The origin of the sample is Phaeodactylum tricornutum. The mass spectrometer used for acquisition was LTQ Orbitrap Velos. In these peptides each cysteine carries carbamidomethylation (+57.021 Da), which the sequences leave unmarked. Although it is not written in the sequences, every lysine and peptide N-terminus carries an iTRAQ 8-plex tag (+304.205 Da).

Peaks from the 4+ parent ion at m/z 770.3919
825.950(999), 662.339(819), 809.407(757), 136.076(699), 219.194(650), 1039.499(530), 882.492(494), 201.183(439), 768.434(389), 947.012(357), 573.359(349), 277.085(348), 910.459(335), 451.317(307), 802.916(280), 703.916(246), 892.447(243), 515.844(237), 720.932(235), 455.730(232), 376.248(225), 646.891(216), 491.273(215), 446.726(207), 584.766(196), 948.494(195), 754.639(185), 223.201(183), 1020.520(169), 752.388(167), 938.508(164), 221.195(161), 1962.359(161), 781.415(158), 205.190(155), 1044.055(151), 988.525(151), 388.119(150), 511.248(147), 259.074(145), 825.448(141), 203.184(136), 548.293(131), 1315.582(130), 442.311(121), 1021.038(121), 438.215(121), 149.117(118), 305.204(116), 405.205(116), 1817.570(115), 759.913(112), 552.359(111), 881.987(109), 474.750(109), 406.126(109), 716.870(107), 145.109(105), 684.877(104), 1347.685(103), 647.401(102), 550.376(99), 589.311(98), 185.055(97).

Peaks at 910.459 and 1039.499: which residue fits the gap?
The observed gap, 129.040, agrees with the residue mass of glutamate (E), 129.043.

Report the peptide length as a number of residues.
Its length is 18 residues.

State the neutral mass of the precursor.
Evaluating 4 × (m/z − 1.00728) gives 3077.538 Da.

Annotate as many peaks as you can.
{"y1": 451.317, "y2++": 442.311, "y3++": 515.844, "y4++": 573.359, "y5++": 646.891, "y6++": 703.916, "y7++": 768.434, "y8++": 825.950, "y9++": 882.492, "y10++": 947.012, "y11++": 1020.520, "b1": 376.248, "b2": 491.273, "b3": 548.293, "b4": 662.339, "b5": 809.407, "b6": 910.459, "b7": 1039.499, "b9": 1315.582, "y7-NH3++": 759.913, "y10-NH3++": 938.508, "y11-CH4SO++": 988.525, "b6-H2O": 892.447, "a5": 781.415, "int. EM[Oxidation]-H2O": 259.074, "int. EM[Oxidation]": 277.085, "int. EM[Oxidation]E-H2O": 388.119, "int. EM[Oxidation]E": 406.126, "y5++ M+1": 647.401, "y11++ M+1": 1021.038}

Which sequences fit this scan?
ADGNFTEM[Oxidation]EIDENFDFKK
Confidence: 0.99

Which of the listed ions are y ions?
y1, y2, y3, y4, y5, y6, y7, y8, y9, y10 and y11.

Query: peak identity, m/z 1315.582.
You are looking at b9 at m/z 1315.582, which corresponds to the first 9 residues (ADGNFTEME), charge 1+.

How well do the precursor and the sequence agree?
Error -1.1 ppm vs. calculated m/z 770.3928.